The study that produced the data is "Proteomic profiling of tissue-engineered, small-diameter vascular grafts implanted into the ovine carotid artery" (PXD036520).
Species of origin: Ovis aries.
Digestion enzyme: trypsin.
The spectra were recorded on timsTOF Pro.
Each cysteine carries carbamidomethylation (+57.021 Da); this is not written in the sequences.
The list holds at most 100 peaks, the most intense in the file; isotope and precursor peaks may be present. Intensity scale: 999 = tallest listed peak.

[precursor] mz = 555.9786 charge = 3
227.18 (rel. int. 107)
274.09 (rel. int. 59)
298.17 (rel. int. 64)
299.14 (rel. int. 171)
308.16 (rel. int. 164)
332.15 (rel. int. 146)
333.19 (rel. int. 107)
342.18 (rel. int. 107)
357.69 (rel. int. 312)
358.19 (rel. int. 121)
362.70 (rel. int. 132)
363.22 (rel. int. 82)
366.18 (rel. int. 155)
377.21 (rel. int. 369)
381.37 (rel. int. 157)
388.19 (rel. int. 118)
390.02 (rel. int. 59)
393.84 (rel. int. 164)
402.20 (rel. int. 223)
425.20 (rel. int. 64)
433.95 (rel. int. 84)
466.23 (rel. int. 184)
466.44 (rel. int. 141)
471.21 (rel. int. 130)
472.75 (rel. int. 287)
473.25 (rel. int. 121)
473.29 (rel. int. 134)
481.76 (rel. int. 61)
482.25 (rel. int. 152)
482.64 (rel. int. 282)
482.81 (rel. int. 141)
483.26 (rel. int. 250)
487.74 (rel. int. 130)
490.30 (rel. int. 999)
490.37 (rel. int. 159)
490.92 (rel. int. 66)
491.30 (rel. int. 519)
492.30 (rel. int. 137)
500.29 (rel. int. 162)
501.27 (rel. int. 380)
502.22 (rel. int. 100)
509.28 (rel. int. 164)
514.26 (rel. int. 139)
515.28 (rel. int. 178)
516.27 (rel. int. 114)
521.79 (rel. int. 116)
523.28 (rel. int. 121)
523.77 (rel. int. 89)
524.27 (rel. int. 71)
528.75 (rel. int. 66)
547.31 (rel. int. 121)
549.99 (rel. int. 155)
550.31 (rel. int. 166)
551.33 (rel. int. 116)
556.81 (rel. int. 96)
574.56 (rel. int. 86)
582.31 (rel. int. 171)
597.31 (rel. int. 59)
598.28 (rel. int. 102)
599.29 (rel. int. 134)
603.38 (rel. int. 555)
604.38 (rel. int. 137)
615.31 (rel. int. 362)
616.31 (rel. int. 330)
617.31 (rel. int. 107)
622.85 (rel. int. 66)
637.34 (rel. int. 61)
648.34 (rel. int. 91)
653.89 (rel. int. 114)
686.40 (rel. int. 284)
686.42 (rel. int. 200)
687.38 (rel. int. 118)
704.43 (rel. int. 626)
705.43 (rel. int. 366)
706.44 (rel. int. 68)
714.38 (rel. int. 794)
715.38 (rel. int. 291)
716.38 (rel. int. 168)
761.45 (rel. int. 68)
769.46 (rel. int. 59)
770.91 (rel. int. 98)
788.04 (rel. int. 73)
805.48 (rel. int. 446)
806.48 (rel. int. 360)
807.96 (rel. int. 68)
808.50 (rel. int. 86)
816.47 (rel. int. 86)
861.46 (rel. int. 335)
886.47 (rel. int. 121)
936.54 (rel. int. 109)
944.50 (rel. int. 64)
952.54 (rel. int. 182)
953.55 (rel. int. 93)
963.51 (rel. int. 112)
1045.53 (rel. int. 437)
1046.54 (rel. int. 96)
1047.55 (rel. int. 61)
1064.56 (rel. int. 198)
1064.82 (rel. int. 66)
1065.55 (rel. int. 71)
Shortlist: {"KGTDVNVFTTILTTR": "almost certain"}
Mods: none
Formula: C73H124N20O24
Error: +2.5 ppm
Explained intensity: 57%
Bonds covered: 9 of 14
Precursor neutral mass: 1664.914 Da
Stretches of unproven order: K1-D4, T13-R15
Labelled peaks: 377.21 [y_3], 490.30 [y_4], 603.38 [y_5], 704.43 [y_6], 805.48 [y_7], 952.54 [y_8], 402.20 [b_4], 501.27 [b_5], 615.31 [b_6], 308.16 [b_6²⁺], 714.38 [b_7], 357.69 [b_7²⁺], 861.46 [b_8], 481.76 [b_9²⁺], 686.42 [y_6-H2O], 483.26 [b_5-H2O], 597.31 [b_6-H2O], 598.28 [b_6-NH3], 944.50 [b_9-H2O], 472.75 [b_9-H2O²⁺], 1045.53 [b_10-H2O], 523.77 [b_10-NH3²⁺], 687.38 [b_13-NH3²⁺], 550.31 [parent-NH3³⁺], 227.18 [int. IL], 358.19 [b_7²⁺ 13C], 473.25 [b_9-H2O²⁺ 13C], 491.30 [y_4 13C], 492.30 [y_4 13C2], 604.38 [y_5 13C], 705.43 [y_6 13C], 706.44 [y_6 13C2], 715.38 [b_7 13C], 716.38 [b_7 13C2], 806.48 [y_7 13C], 953.55 [y_8 13C], 1046.54 [b_10-H2O 13C]